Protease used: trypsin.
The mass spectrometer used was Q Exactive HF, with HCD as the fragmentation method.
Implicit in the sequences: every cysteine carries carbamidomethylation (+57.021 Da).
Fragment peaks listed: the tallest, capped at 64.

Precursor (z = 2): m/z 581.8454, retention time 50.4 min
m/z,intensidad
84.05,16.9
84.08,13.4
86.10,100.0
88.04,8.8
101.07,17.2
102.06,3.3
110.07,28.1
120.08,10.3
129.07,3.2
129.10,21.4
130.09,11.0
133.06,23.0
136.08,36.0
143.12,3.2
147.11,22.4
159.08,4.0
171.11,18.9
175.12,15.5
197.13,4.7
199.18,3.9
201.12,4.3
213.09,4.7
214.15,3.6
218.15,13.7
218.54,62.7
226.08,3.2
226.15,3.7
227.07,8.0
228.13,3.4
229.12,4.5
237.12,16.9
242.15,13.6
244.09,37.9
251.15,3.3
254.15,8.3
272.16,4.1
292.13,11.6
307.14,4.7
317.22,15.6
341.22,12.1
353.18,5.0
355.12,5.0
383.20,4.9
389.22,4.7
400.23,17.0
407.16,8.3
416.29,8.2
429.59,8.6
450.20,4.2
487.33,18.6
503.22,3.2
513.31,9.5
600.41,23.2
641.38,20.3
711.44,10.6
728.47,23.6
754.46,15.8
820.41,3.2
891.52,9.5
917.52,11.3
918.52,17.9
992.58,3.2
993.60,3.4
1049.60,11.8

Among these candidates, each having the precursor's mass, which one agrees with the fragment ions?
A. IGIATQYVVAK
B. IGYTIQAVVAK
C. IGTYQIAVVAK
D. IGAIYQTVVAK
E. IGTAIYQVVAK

C
For the b and y ions, the match counts are 7 for A, 9 for B, 12 for C, 8 for D and 9 for E.

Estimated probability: 0.99
Peak identities: {"84.05": "imm. Q-17", "84.08": "imm. K-17", "86.10": "imm. L/I", "101.07": "imm. Q", "129.10": "y1-18", "130.09": "y1-17", "136.08": "imm. Y", "143.12": "a2", "147.11": "y1", "159.08": "GT internal", "171.11": "b2", "201.12": "y2-17", "214.15": "QI-28 internal", "218.15": "y2", "242.15": "QI internal", "254.15": "b3-18", "272.16": "b3", "292.13": "YQ internal", "317.22": "y3", "341.22": "AVVA internal", "416.29": "y4", "450.20": "GTYQ internal", "487.33": "y5", "600.41": "y6", "711.44": "y7-17", "728.47": "y7", "891.52": "y8", "992.58": "y9", "1049.60": "y10"}
Likely interfering peptide: DQYLQLPQR/2 at m/z 580.81, with y1 175.12, b2 244.09, y3 400.23, b3 407.16, y4 513.31, y5 641.38, y6 754.46, y7 917.52